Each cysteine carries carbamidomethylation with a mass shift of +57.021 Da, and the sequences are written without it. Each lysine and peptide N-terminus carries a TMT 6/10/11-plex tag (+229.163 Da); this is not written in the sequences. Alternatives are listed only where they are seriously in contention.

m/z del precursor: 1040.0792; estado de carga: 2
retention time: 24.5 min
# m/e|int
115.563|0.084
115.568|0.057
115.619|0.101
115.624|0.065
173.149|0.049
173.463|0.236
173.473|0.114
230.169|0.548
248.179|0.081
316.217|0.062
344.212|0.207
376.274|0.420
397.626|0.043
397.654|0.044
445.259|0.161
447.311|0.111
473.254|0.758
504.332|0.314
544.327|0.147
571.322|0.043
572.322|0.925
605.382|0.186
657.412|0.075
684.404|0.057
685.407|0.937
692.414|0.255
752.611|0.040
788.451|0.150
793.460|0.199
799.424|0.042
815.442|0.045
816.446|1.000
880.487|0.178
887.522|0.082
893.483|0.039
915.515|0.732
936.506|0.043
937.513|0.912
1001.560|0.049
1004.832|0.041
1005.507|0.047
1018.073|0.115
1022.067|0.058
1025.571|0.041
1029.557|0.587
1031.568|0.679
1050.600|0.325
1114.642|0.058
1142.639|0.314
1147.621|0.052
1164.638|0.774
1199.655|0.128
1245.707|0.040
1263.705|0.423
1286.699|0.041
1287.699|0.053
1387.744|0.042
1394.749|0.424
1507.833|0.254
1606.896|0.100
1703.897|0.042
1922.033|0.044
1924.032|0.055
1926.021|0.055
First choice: NEVLMVNIGSTSTGAK
Match probability: 99%
Elemental formula: C83[13C]8H157N21[15N]2O29S
Precursor error: -0.4 ppm
Bond coverage: 15 of 15
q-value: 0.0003
Source protein: Eukaryotic translation initiation factor 2 subunit gamma (CTHT_0054370, G0SBQ1)
Location: 445-460
Organism: Chaetomium thermophilum
Measured neutral mass: 2078.144 Da
Peak identities: tag ion at 230.169 | a1 at 316.217 | b1 at 344.212 | y1 at 376.274 | a2 at 445.259 | y2 at 447.311 | b2 at 473.254 | y3 at 504.332 | a3 at 544.327 | b3 at 572.322 | y4 at 605.382 | a4 at 657.412 | b4 at 685.407 | y5 at 692.414 | a5 at 788.451 | y6 at 793.460 | b5-NH3 at 799.424 | b5 at 816.446 | y7 at 880.487 | a6 at 887.522 | b6 at 915.515 | y8 at 937.513 | a7 at 1001.560 | b7 at 1029.557 | precursor-NH3++ at 1031.568 | y9 at 1050.600 | a8 at 1114.642 | b8 at 1142.639 | y10-NH3 at 1147.621 | y10 at 1164.638 | b9 at 1199.655 | y11-H2O at 1245.707 | y11 at 1263.705 | b10 at 1286.699 | b10 iso1 at 1287.699 | b11 at 1387.744 | y12 at 1394.749 | y13 at 1507.833 | y14 at 1606.896

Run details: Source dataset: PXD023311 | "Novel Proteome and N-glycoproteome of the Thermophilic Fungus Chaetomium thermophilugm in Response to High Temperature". The sample was obtained from Thermochaetoides thermophila. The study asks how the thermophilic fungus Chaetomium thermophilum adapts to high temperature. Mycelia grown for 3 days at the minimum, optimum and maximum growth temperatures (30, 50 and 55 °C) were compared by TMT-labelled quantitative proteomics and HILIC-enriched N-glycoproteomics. Conditions of this sample: strain: CGMCC 3.17990; material: mycelium; medium: CCM medium; time: 3 days growth; temperature: 30, 50 and 55 °C mixed in one TMT set; fraction: 12. The digestion used trypsin. Acquisition details: instrument Q Exactive Plus, fragmentation HCD.